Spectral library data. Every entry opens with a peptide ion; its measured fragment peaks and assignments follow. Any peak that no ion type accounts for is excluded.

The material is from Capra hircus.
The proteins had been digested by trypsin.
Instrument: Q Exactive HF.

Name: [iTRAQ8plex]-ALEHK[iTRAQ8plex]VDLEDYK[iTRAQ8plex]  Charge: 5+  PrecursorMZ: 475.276
102.055 123 immonium E
110.071 428 immonium H
136.076 999 immonium Y
201.124 28 DL-CO internal
226.161 18 y1^2+
229.117 15 DL internal
267.109 21 EH internal
305.209 143 cleaved tag
307.693 21 y2^2+
358.161 15 DLE internal
376.246 193 b1
378.219 193 b4^2+
396.581 237 b5^3+
429.604 69 b6^3+
451.314 365 y1
467.946 542 b7^3+
489.330 128 b2
505.641 36 b8^3+
548.655 32 b9^3+
586.998 39 b10^3+
594.368 36 b5^2+
614.376 32 y2
618.372 315 b3
647.399 44 K[iTRAQ8plex]VD internal
701.415 29 b7^2+
755.433 29 b4
784.460 20 HK[iTRAQ8plex]VD internal
Confidence in the match: confident, 99%

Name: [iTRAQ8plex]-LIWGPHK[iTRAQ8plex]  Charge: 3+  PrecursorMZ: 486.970
110.071 507 immonium H
127.087 78 GP-CO internal
155.081 41 GP internal
159.091 713 immonium W
207.125 133 PH-CO internal
235.120 136 PH internal
294.690 492 y2^2+
343.219 153 y3^2+
371.727 66 y4^2+
390.300 150 a1
418.293 999 b1
451.315 515 y1
456.254 49 y5-NH3^2+
503.381 90 a2
531.378 351 b2
588.376 218 y2
685.424 52 y3
717.461 40 b3
742.449 82 y4
774.480 139 b4
Confidence in the match: confident, 99%

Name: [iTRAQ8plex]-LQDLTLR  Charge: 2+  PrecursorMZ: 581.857
101.071 59 immonium Q
112.087 104 immonium R-NH3
158.092 201 y1-NH3
175.119 961 y1
187.144 137 LT-CO internal
215.139 122 LT internal
244.093 115 QD internal
271.177 201 y2-NH3
288.203 135 y2
312.156 70 DLT-H2O internal
330.166 66 DLT internal
357.177 233 QDL internal
372.224 103 y3-NH3
389.250 153 y3
390.299 85 a1
418.293 466 b1
484.325 65 y4-H2O
485.308 59 y4-NH3
502.335 999 y4
546.353 164 b2
600.337 67 y5-NH3
617.362 297 y5
661.379 654 b3
727.410 65 y6-H2O
728.395 177 y6-NH3
745.421 427 y6
774.464 170 b4
857.504 163 b5-H2O
875.512 86 b5
Confidence in the match: confident, 99%

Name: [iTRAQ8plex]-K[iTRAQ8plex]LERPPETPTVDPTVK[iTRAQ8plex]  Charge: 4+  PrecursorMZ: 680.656
171.113 316 TP-CO internal
181.097 197 TP-H2O internal
199.108 321 TP internal
305.209 190 cleaved tag
369.257 146 b1^2+
374.744 136 y4^2+
413.201 108 PTVD internal
451.314 999 y1
490.319 79 b3^2+
520.649 143 b8^3+
550.383 539 y2
552.998 98 b9^3+
559.858 79 b4-NH3^2+
568.368 81 b4^2+
586.684 180 b10^3+
651.429 333 y3
658.047 263 b12^3+
721.429 79 b7-NH3^2+
729.942 199 b7^2+
737.501 74 b1
748.483 370 y4
771.463 153 b8-H2O^2+
780.470 240 b8^2+
870.513 203 b10-H2O^2+
879.514 177 b10^2+
986.567 290 b12^2+
Confidence in the match: confident, 99%